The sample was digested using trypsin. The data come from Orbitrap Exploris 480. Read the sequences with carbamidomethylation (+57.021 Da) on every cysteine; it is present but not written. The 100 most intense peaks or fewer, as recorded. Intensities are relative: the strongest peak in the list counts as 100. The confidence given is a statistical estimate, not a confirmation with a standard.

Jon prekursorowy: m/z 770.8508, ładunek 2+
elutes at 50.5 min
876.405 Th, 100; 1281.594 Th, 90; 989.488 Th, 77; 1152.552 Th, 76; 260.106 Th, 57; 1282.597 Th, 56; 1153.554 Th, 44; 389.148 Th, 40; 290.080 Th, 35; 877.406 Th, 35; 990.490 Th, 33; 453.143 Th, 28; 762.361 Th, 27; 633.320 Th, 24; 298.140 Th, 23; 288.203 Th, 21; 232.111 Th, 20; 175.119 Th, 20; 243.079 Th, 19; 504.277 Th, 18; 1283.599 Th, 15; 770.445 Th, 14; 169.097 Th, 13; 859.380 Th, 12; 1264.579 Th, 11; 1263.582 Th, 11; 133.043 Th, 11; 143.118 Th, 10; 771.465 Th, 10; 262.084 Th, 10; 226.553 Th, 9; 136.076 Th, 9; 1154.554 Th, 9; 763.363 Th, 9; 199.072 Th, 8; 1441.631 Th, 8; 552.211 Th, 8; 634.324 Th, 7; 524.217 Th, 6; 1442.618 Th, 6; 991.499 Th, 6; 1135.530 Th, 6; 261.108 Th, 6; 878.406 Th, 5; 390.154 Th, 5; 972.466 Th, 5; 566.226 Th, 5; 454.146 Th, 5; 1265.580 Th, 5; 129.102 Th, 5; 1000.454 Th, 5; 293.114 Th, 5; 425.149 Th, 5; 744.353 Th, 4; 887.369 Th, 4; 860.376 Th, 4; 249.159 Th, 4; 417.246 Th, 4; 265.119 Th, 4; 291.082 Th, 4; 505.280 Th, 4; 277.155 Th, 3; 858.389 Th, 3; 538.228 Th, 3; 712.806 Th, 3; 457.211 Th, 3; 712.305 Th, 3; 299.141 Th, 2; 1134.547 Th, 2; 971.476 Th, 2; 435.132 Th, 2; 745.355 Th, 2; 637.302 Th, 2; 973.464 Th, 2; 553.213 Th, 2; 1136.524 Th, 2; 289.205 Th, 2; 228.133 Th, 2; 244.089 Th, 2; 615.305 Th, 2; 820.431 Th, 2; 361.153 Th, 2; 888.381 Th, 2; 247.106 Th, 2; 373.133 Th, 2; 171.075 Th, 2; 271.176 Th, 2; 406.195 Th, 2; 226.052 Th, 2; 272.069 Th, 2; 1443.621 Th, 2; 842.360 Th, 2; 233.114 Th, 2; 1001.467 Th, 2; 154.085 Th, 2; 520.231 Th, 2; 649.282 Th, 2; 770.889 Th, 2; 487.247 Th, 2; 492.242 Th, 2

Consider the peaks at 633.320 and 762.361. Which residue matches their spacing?
The two peaks differ by 129.041; this matches glutamate (E), residue mass 129.043.

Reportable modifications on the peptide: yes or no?
No modification to report.

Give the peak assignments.
y1 +R at 175.12, y2 +L at 288.20, y3 +E at 417.25, y4 +S at 504.28, y5 +E at 633.32, y6 +E at 762.36, y7 +N at 876.41, y8 +L at 989.49, y9 +Y at 1152.55, y10 +E at 1281.59, y11 +C at 1441.63, b2 +VC at 260.11, b3 +E at 389.15, b4 +Y at 552.21, y2-NH3 at 271.18, y4-NH3 at 487.25, y5-H2O at 615.31, y6-H2O at 744.35, y7-H2O at 858.39, y7-NH3 at 859.38, y8-H2O at 971.48, y8-NH3 at 972.47, y9-H2O at 1134.55, y9-NH3 at 1135.53, y10-H2O at 1263.58, y10-NH3 at 1264.58, y11-H2O^2 at 712.31, y11-NH3^2 at 712.81, a2 at 232.11, a3 at 361.15, a4 at 524.22, int LN at 228.13, int YL-CO at 249.16, int CE-CO at 262.08, int EY-CO at 265.12, int CE-H2O at 272.07, int YL at 277.16, int CE at 290.08, int EY at 293.11, int NEE at 373.13, int EYL at 406.20, int CEY-H2O at 435.13, int CEY at 453.14, int CEYL at 566.23, imm C(cam) at 133.04, imm Y at 136.08, a2 iso1 at 233.11, b2 iso1 at 261.11, y2 iso1 at 289.21, int CE iso1 at 291.08, b3 iso1 at 390.15, int CEY iso1 at 454.15, y4 iso1 at 505.28, b4 iso1 at 553.21, y5 iso1 at 634.32, y6-H2O iso1 at 745.36, y6 iso1 at 763.36, y7-NH3 iso1 at 860.38, y7 iso1 at 877.41, y7 iso2 at 878.41, y8-NH3 iso1 at 973.46, y8 iso1 at 990.49, y8 iso2 at 991.50, y9-NH3 iso1 at 1136.52, y9 iso1 at 1153.55, y9 iso2 at 1154.55, y10-NH3 iso1 at 1265.58, y10 iso1 at 1282.60, y10 iso2 at 1283.60

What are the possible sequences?
1. VCEYLNEESELR - 99%

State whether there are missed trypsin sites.
None.

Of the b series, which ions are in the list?
b2, b3 and b4.

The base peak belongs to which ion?
Peak at m/z 876.405, assigned y7: the last 7 residues (NEESELR), charge 1+.

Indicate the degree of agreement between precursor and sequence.
The expected m/z is 770.8510, making the error -0.3 ppm.